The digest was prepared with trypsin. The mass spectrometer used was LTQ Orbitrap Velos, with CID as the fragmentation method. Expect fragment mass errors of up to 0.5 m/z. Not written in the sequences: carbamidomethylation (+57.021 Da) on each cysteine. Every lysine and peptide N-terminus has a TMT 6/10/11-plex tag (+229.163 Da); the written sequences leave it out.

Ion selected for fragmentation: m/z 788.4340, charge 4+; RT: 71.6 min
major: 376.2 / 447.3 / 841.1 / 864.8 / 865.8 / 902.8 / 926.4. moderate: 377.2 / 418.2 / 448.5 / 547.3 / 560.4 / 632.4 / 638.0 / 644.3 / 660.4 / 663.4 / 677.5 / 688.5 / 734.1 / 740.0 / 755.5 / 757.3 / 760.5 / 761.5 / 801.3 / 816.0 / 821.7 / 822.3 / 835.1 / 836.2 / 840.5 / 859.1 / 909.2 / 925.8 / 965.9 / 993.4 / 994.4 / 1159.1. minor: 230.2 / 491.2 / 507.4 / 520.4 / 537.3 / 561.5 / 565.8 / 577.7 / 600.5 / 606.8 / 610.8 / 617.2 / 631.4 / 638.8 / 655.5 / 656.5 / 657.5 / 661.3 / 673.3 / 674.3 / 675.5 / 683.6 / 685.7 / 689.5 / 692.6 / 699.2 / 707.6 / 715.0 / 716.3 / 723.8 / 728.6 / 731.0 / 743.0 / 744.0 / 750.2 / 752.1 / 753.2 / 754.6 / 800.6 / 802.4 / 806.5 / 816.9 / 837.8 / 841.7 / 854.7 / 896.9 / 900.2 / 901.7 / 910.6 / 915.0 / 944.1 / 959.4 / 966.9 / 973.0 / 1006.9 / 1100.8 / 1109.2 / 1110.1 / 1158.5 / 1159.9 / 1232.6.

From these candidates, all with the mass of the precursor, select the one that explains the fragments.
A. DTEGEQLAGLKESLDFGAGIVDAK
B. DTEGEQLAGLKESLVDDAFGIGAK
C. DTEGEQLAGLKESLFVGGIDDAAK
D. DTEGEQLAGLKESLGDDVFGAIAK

Option: D; peptide: DTEGEQLAGLKESLGDDVFGAIAK.

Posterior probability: 0.99
Labelled peaks:
376.2  y1
377.2  y1 isotope
447.3  y2
448.5  y2 isotope
547.3  a3
560.4  y3
561.5  y3 isotope
631.4  y4
632.4  b4
688.5  y5
801.3  b11 2+
902.8  y22 3+
965.9  b14 2+
994.4  b15 2+